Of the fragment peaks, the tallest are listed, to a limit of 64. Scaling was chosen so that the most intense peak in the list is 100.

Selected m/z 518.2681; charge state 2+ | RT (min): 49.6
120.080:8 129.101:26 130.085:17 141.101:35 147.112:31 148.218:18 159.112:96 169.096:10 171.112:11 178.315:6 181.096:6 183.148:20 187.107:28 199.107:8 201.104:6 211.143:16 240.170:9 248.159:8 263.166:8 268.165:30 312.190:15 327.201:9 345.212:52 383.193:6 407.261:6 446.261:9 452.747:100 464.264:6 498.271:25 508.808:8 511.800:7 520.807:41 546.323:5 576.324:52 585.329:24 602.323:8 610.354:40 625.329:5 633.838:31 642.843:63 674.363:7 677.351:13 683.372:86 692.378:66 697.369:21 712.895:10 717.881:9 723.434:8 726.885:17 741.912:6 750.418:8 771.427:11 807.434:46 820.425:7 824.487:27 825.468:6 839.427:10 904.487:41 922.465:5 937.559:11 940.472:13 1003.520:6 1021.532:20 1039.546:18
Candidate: MPGGFGLSAAK (99%)
Modifications: none
Calculated mass: 1034.5219 Da
Mass error: -0.2 ppm
Bond coverage: 5 of 10
Neutral mass: 1034.522 Da
Ion assignments: 147.112 y_1 | 546.323 y_6 | 750.418 y_8 | 807.434 y_9 | 904.487 y_10 | 452.747 y_10++ | 129.101 y_1-H2O | 130.085 y_1-NH3 | 201.104 a_2 | 120.080 F immonium

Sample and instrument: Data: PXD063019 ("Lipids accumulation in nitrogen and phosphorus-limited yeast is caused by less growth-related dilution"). Organisms in this study: Yarrowia lipolytica and Rhodotorula toruloides. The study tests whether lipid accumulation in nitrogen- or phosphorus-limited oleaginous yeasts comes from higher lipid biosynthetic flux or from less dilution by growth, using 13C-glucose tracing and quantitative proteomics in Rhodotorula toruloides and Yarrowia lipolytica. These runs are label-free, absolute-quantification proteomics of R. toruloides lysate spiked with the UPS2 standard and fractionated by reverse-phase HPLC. Recorded for this sample: strain: IFO0880; material: cells; method: label-free data-dependent acquisition, Orbitrap Fusion Lumos. Proteolysis: trypsin. Fragmentation = HCD.